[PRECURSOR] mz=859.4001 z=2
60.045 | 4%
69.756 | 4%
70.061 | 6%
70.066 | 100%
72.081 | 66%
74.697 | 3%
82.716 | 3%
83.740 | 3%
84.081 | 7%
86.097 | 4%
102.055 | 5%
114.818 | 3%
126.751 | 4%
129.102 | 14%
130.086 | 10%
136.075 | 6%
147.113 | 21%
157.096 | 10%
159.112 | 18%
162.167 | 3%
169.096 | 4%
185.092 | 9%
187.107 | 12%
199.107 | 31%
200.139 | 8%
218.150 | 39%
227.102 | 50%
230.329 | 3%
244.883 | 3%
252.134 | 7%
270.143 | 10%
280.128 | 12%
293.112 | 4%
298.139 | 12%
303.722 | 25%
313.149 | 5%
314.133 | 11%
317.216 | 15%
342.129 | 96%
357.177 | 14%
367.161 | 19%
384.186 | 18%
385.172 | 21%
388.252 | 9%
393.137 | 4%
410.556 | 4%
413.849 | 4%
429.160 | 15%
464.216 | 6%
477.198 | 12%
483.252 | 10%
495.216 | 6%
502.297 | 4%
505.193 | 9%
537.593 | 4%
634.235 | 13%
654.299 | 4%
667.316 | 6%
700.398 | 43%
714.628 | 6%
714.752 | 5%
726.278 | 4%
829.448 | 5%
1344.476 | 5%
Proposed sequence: (-17.03)-QSVSPEDYEPTNAVAK (confidence 0.99)
Modifications: cyclisation to pyroglutamate on the N-terminus; Elemental formula: C74H112N18O29; Mass error: +0.8 ppm; Explained intensity: 84%; Cleavages seen: 9 of 15; Source protein: ABC transporter substrate-binding protein (mtsA2, A0A3F3H2L0); Precursor neutral mass: 1716.786 Da
Fragment assignments: imm. P (70.07), int(PED) (342.13), imm. V (72.08), int(PE) (227.10), y7+ (700.40), y2+ (218.15), int(PT) (199.11), y1+ (147.11), b4+ (385.17), b4-H2O+ (367.16), int(SV-CO) (159.11), int(PTNA) (384.19), y3+ (317.22), int(SPED) (429.16), a4+ (357.18), y1-H2O+ (129.10), int(PEDYE) (634.24), b3-H2O+ (280.13), b3+ (298.14), int(SV) (187.11), int(SPE) (314.13), y1-NH3+ (130.09), a3+ (270.14), int(SP-CO) (157.10), int(SP) (185.09), y4+ (388.25), int(PEDY) (505.19), y2-H2O+ (200.14), imm. K-NH3 (84.08), imm. Y (136.08), b5-H2O+ (464.22), y12++ (667.32), int(PTN) (313.15), imm. E (102.06), y8+ (829.45), int(SV-H2O) (169.10), int(YE) (293.11), y5+ (502.30), imm. S (60.05)

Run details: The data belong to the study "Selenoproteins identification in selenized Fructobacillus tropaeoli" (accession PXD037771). Source species: Fructobacillus tropaeoli. The protease used was trypsin. Setup: Q Exactive HF, HCD.